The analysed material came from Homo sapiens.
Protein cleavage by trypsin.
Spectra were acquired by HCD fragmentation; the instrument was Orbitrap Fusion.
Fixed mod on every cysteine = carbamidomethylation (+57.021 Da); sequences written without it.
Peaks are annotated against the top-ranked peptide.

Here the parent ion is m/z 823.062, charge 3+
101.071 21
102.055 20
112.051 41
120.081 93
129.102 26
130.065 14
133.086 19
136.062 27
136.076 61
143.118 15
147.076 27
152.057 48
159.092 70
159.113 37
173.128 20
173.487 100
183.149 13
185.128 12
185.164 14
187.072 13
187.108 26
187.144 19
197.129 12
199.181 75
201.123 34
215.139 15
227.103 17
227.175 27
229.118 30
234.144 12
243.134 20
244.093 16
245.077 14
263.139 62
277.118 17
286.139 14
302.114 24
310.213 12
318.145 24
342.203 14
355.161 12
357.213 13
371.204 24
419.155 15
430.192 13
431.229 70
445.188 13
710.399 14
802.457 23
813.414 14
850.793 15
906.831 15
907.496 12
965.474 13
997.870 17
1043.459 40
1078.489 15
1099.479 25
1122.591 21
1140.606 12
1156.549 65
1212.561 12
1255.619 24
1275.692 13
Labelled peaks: y2 at 234.144, y3 at 371.204, y7 at 813.414, y9 at 1043.459, y10 at 1156.549, y11 at 1255.619, b2 at 227.175, b9 at 1099.479, b10 at 1212.561, y1-H2O at 129.102, a2 at 199.181, Imm-E at 102.055, Imm-F at 120.081, Imm-Y at 136.076
Peptide call: IIGFDEYM(+15.99)NLVLDDAEEIHSK (confidence 90%)
Modified residues: oxidation on M8 | Calculated monoisotopic mass: 2466.1625 Da | Bond coverage: 8 of 20 | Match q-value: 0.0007 | From protein: Small nuclear ribonucleoprotein E (SNRPE, P62304) | Position in protein: 47-67 | Protein's organism: Homo sapiens | Observed mass: 2466.164 Da